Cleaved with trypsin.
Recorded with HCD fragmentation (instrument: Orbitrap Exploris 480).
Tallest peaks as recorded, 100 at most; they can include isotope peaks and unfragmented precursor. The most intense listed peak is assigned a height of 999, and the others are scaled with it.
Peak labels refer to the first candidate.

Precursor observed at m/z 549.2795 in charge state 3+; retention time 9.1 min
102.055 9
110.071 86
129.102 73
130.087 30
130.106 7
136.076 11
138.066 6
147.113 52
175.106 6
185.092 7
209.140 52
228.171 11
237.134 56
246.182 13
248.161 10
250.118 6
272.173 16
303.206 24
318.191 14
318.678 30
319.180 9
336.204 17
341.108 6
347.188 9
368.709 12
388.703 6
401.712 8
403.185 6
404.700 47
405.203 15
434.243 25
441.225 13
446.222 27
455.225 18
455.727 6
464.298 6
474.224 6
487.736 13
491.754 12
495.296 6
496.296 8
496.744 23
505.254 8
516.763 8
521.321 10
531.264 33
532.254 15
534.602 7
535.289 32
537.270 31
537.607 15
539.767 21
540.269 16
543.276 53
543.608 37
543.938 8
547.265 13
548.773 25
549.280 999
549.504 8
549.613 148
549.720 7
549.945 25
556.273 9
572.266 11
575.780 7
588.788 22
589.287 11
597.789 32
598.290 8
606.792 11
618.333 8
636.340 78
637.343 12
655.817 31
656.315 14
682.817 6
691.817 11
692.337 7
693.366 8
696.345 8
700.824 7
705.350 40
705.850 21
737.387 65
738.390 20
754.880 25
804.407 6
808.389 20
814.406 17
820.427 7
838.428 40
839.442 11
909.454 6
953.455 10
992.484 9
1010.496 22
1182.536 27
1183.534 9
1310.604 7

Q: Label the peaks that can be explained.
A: 147.113 (y1), 246.182 (y2), 303.206 (y3), 434.243 (y4), 535.289 (y5), 737.387 (y7), 838.428 (y8), 953.455 (y9), 1182.536 (y12), 1310.604 (y13), 655.817 (y13^2), 705.350 (y14^2), 754.880 (y15^2), 237.134 (b2), 336.204 (b3), 464.298 (b4), 521.321 (b5), 636.340 (b6), 318.678 (b6^2), 693.366 (b7), 347.188 (b7^2), 808.389 (b8), 404.700 (b8^2), 909.454 (b9), 455.225 (b9^2), 1010.496 (b10), 556.273 (b11^2), 606.792 (b12^2), 700.824 (b14^2), 129.102 (y1-18), 130.087 (y1-17), 228.171 (y2-18), 820.427 (y8-18), 696.345 (y14-18^2), 318.191 (b3-18), 618.333 (b6-18), 446.222 (b9-18^2), 992.484 (b10-18), 496.744 (b10-18^2), 547.265 (b11-18^2), 597.789 (b12-18^2), 691.817 (b14-18^2), 209.140 (a2), 543.276 (p-18^3), 549.280 (p^3), 110.071 (imm(H)), 130.106 (y1-18 13C), 319.180 (b6^2 13C), 405.203 (b8^2 13C), 455.727 (b9^2 13C), 543.608 (p-18^3 13C), 543.938 (p-18^3 13C2), 549.613 (p^3 13C), 549.945 (p^3 13C2), 598.290 (b12-18^2 13C), 637.343 (b6 13C), 656.315 (y13^2 13C), 705.850 (y14^2 13C), 738.390 (y7 13C), 1183.534 (y12 13C)

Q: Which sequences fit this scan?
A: HVVKGDGDTTTTMGVK
Confidence: near certain

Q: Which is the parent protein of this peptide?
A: Beta-ketoacyl-[acyl-carrier-protein] synthase III (fabH, F0R9Z7, Cellulophaga lytica), residues 45 to 60.

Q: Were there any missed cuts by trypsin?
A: Missed cleavages: 1; C-terminal to K4.

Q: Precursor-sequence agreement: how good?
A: Against the calculated m/z of 549.2786, the error is +1.5 ppm.